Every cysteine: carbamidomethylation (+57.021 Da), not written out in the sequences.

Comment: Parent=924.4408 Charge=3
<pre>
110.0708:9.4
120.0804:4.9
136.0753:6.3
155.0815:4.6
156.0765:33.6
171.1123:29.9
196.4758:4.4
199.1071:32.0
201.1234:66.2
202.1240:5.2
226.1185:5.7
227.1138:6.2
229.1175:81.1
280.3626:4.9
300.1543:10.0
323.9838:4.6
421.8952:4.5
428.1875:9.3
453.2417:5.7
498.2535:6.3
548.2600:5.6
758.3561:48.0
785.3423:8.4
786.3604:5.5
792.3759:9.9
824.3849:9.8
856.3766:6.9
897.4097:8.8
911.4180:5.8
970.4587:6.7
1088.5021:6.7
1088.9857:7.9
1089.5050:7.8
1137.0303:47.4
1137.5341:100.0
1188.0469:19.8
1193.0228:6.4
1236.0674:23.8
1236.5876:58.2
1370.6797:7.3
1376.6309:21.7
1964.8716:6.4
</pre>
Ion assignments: 156.0765 y1 +H | 227.1138 y2 +A | 428.1875 y5 +GGS | 785.3423 y8 +LED | 856.3766 y9 +A | 1376.6309 y13 | 1088.5021 y21++ | 1137.0303 y22++ +P | 824.3849 y24+++ +PT | 229.1175 b2 +DL | 300.1543 b3 +A | 498.2535 b5 +PT | 201.1234 a2 | 155.0815 int PG | 171.1123 int PT-CO | 199.1071 int PT | 226.1185 int PGA | 453.2417 int PGANL | 110.0708 immonium H | 120.0804 immonium F | 136.0753 immonium Y | 1137.5341 y22++ isotope
Proposed sequence: DLAPTPGANLYGSHPFYLALEDGGSAH selected as M+1, 60% / DLAPTPGAN(+0.98)LYGSHPFYLALEDGGSAH, 30%
Either deamidation, or the instrument picked a heavier isotope.
Protein match: Lysosomal alpha-glucosidase (GAA, P10253); Protein's organism: Homo sapiens

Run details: This one is from Homo sapiens. Sample details: fraction: 10. The fragmentation method was HCD.